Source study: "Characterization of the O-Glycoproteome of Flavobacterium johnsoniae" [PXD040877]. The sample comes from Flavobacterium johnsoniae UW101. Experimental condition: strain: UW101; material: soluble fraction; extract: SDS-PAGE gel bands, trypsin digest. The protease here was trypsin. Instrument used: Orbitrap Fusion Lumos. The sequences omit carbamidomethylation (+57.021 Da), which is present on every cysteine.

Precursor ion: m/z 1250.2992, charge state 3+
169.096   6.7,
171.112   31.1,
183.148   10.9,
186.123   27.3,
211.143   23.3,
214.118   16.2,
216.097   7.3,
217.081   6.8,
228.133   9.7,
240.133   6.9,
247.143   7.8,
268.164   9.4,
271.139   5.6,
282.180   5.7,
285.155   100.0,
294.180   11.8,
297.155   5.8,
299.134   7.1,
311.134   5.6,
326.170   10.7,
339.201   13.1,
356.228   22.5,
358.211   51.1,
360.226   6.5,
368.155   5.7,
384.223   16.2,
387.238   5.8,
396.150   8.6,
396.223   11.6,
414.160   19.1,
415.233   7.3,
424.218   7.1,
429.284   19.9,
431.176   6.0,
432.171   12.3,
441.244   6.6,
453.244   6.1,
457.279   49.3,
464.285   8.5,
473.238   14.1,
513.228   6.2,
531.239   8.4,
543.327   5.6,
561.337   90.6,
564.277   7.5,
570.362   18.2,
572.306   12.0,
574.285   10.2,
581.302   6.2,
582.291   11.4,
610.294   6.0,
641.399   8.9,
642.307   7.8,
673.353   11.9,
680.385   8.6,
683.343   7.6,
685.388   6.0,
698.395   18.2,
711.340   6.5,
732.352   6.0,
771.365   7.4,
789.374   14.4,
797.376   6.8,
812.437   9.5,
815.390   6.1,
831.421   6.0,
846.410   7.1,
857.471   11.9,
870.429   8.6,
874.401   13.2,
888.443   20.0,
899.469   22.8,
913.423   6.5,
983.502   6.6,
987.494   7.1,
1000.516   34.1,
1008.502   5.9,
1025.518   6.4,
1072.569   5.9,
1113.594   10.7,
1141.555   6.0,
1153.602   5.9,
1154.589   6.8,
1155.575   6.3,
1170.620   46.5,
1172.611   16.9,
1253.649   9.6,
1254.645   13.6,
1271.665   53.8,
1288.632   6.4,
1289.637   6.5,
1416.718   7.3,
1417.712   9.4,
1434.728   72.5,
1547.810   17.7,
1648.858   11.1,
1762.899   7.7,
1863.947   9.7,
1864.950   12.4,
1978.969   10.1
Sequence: GLNVGGTTDPLFVIATDVDTNTIYTGLTSNHPGLFK - 99%
Error: -6.3 ppm
Share of listed intensity explained: 72%
Backbone bonds with an ion: 22 of 35
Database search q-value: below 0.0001
From protein: tRNA-specific 2-thiouridylase MnmA (mnmA, A5FHA9)
Taxon: Flavobacterium johnsoniae
Precursor neutral mass: 3747.876 Da
Peak assignments: 171.112 [b2] | 183.148 [internal-PL-CO] | 186.123 [internal-NV-CO] | 211.143 [internal-PL] | 214.118 [internal-NV] | 216.097 [internal-TN] | 217.081 [internal-TD] | 228.133 [internal-LN] | 247.143 [internal-FV] | 268.164 [internal-PGL] | 271.139 [internal-NVG] | 285.155 [b3] | 294.180 [y2] | 326.170 [internal-DPL] | 356.228 [a4] | 358.211 [internal-PLF] | 360.226 [internal-LFV] | 384.223 [b4] | 415.233 [internal-PGLF] | 424.218 [b5-NH3] | 431.176 [internal-TDVD] | 432.171 [internal-DTNT] | 441.244 [b5] | 457.279 [internal-PLFV] | 464.285 [y4] | 473.238 [internal-DPLF] | 561.337 [y5] | 570.362 [internal-PLFVI] | 581.302 [b7-H2O] | 582.291 [b7-NH3] | 641.399 [internal-PLFVIA] | 698.395 [y6] | 797.376 [b9-H2O] | 812.437 [y7] | 815.390 [b9] | 899.469 [y8] | 1000.516 [y9] | 1008.502 [b11-NH3] | 1025.518 [b11] | 1113.594 [y10] | 1153.602 [y11-NH3] | 1154.589 [b12-H2O] | 1170.620 [y11] | 1253.649 [b13-H2O] | 1254.645 [b13-H2O+i] | 1271.665 [b13] | 1416.718 [y13-H2O] | 1417.712 [y13-NH3] | 1434.728 [y13] | 1547.810 [y14] | 1648.858 [y15] | 1762.899 [y16] | 1863.947 [y17] | 1864.950 [y17+i] | 1978.969 [y18]